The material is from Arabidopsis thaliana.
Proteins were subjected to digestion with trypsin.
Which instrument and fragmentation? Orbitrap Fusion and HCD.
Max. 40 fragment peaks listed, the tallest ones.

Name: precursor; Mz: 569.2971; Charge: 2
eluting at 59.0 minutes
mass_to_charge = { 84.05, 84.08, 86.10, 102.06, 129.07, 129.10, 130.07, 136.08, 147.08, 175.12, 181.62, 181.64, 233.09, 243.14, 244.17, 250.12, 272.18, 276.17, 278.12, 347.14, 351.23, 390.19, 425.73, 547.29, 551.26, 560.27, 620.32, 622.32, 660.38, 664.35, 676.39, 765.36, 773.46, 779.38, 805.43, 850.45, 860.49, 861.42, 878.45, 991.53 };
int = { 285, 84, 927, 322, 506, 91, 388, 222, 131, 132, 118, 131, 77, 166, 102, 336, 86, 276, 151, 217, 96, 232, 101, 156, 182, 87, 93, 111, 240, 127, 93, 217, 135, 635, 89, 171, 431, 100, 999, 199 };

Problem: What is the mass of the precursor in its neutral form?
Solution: Neutral mass = 2 × (m/z − 1.00728) = 1136.580 Da.

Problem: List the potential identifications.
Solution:
1) NYSIIGVDTR, confident, 99%

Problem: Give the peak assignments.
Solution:
86.10 → L/I immonium
860.49 → y(8)
250.12 → a(2)
276.17 → y(2)
660.38 → y(6)
136.08 → Y immonium
347.14 → b(3)-H2O
547.29 → y(5)
278.12 → b(2)
773.46 → y(7)
175.12 → y(1)